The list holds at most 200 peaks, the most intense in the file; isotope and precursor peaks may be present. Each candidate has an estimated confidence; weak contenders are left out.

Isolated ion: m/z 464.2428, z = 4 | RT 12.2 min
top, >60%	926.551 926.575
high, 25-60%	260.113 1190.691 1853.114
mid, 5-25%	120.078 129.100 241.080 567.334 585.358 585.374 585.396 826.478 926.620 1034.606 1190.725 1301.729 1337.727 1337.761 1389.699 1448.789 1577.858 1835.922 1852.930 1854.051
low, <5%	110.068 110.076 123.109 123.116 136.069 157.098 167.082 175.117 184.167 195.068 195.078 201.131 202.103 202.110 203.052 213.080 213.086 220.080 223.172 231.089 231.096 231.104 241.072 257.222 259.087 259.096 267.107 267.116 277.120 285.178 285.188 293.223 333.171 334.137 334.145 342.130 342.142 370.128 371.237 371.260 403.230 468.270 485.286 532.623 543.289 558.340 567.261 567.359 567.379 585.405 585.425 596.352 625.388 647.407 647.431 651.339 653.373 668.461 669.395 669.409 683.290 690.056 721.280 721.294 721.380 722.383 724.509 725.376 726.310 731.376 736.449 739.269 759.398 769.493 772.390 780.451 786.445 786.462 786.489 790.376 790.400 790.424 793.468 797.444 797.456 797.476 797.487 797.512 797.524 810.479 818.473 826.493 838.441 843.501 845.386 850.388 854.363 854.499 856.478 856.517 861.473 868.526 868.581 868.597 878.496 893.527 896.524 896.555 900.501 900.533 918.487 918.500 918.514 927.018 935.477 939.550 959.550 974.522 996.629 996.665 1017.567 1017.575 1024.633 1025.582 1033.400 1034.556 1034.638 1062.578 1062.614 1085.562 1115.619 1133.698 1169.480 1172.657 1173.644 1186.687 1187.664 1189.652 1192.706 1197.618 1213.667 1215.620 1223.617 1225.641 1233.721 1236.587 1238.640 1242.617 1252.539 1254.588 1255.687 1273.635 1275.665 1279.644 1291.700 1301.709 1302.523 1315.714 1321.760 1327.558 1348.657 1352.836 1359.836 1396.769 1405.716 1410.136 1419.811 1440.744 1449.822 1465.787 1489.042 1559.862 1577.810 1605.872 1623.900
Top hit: EEEEFGVVGNRSRFAK [90%]
Elemental formula: C80H124N24O27; Matched intensity: 16%; Cleavages seen: 7 of 15; Protein match: EF-hand calcium-binding domain-containing protein 14 (EFCAB14, O75071); Species: Homo sapiens; Neutral mass: 1852.942 Da; Order not fixed by the main ion series: N10-K16
Peak annotations: y11 at 1190.691 | y9 at 1034.606 | y12 at 1337.761 | b2-H2O at 241.080 | y13-H2O at 1448.789 | y10++ at 567.334 | b2 at 259.096 | y14+++ at 532.623 | y14-H2O at 1577.810 | y8++ at 468.270 | y10 at 1133.698 | y12++ at 669.395 | b3-H2O at 370.128 | y11-NH3 at 1173.644 | y10-H2O++ at 558.340 | y2-NH3 at 201.131 | a2 at 231.096 | b6 at 721.280 | y7 at 878.496 | y8-NH3 at 918.500 | y9-NH3 at 1017.575 | y7-NH3 at 861.473 | y11-H2O at 1172.657

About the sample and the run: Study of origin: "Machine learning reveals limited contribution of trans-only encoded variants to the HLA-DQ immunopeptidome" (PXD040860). Species: Homo sapiens. Conditions of this sample: run type: fraction series; strain: IHW09075; material: HLA-homozygous B lymphoblastoid cells; medium: RPMI with 15% fetal bovine serum and sodium pyruvate; extract: HLA-DQ-bound peptides (SPVL3 antibody affinity eluate); fraction: RP-HPLC fraction 19. Digestion enzyme: none used. Measured on TripleTOF 5600.